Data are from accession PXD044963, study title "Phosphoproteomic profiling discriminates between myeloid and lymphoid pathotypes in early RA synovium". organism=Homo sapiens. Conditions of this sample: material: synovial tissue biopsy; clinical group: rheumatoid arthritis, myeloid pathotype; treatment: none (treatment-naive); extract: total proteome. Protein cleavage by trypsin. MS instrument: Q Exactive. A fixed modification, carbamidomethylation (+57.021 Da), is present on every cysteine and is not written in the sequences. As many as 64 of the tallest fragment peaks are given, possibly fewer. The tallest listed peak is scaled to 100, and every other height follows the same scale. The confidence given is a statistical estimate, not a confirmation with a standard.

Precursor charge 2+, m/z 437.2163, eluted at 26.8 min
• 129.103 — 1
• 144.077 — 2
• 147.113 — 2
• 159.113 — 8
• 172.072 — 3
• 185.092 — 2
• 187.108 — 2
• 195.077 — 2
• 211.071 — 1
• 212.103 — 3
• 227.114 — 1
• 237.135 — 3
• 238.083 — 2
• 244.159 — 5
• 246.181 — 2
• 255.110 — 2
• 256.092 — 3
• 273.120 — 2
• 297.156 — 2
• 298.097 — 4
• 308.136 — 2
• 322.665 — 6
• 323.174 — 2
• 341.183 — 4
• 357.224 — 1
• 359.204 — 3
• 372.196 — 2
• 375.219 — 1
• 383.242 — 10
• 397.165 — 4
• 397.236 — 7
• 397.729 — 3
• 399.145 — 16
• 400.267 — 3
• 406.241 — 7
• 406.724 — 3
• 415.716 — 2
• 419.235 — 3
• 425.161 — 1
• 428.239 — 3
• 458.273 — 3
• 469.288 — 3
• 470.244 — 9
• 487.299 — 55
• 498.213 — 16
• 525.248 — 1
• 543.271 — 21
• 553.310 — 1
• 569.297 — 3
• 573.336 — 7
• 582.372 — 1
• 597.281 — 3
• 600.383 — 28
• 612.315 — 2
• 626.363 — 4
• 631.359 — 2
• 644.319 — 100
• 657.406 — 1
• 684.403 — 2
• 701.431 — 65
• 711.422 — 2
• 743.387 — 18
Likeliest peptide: (carb)-SVTCHVK
Certainty: fairly confident, 90%
Mods: carbamylation on the N-terminus; Monoisotopic mass: 872.4174 Da; Error: +0.7 ppm; Cleavages seen: 6 of 6; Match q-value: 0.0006; Neutral mass: 872.418 Da; Residues the ladder does not order: none
Explained peaks: 129.103: y1-H2O, 147.113: y1, 212.103: b2-H2O, 246.181: y2, 322.665: y5++, 372.196: y6++, 383.242: y3, 397.165: internal CHV, 399.145: internal TCH, 498.213: internal VTCH, 543.271: y4, 644.319: y5, 743.387: y6